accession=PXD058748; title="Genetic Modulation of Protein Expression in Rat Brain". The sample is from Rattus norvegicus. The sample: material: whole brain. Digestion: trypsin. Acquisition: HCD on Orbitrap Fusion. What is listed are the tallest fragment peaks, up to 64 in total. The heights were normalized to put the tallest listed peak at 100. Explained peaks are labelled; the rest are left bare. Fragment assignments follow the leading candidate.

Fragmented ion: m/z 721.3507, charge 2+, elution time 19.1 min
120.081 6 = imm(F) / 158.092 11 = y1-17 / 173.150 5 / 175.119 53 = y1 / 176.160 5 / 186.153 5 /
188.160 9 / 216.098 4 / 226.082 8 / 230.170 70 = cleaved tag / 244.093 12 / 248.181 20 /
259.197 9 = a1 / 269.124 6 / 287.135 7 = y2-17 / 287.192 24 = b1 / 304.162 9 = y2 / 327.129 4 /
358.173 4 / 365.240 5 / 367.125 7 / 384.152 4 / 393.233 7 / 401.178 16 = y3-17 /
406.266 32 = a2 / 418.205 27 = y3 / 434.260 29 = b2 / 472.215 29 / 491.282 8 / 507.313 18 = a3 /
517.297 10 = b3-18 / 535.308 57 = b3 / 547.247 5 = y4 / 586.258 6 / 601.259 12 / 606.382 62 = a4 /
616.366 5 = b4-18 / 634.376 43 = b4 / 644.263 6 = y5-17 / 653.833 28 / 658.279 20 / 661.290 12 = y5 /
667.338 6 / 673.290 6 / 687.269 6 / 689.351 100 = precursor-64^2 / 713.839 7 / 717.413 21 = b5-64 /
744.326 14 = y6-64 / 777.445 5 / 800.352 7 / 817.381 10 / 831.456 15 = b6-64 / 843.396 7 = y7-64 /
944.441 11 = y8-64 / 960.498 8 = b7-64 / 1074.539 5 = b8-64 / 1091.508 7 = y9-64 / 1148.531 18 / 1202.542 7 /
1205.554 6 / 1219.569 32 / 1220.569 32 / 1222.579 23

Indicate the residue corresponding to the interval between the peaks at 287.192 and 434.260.
The gap comes to 147.068. The residue that fits is phenylalanine (F), residue mass 147.068.

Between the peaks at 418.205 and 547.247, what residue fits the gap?
The step is 129.042; glutamate (E) has residue mass 129.043 and matches it.

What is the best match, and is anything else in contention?
1. (tmt)-GFTVM(ox)NENER: confident